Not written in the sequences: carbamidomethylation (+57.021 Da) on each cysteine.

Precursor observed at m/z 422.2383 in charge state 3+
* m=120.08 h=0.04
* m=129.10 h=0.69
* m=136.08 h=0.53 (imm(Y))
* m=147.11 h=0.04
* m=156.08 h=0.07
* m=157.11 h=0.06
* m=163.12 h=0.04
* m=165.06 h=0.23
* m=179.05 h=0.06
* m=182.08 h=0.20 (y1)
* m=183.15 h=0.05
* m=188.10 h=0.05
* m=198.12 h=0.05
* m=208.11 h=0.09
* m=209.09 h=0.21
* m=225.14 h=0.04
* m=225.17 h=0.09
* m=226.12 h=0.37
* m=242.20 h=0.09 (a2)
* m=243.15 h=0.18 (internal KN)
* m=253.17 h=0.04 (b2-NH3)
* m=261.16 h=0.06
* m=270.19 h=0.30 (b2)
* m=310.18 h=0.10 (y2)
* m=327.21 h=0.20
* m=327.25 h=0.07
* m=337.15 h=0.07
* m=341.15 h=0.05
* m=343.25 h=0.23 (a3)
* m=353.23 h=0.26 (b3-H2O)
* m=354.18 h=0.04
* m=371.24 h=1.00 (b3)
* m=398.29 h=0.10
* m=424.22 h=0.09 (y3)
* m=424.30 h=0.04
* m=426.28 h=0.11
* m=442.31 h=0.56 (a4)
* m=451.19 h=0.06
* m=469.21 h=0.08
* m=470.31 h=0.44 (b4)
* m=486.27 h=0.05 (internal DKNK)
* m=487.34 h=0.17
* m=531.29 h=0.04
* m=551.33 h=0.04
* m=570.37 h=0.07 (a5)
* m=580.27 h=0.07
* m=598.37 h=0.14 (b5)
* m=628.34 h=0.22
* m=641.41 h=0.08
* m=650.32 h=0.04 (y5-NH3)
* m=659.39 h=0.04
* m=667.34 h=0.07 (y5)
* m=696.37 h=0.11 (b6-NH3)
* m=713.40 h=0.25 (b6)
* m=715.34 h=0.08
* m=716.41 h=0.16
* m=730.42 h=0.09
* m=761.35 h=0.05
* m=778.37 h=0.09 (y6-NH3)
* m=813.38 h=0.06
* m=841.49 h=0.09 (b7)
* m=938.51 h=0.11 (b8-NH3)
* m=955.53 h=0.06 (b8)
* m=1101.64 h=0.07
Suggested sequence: RLTVQDKNKY
ID confidence: very high
PTMs: none; Chemical formula: C55H93N17O17; Calculated mass: 1263.6935 Da; Precursor mass error: -0.4 ppm; Matched intensity: 55%; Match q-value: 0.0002; Measured neutral mass: 1263.693 Da; Stretches of unproven order: R1-L2

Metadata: Organism(s): Caenorhabditis elegans. The sample: strain: syp-4::ha(ie29); gfp::cosa-1(meIs8); genotype: HA-tagged SYP-4, GFP-tagged COSA-1; material: meiotic nuclei from germline; time: young adult (48 hours after L1); medium: peptone-enriched nematode growth medium with E. coli OP50; treatment: bait: anti-HA antibody (SYP-4::HA); extract: anti-HA immunoprecipitation, in-gel digestion. Peptides were generated by digestion with chymotrypsin.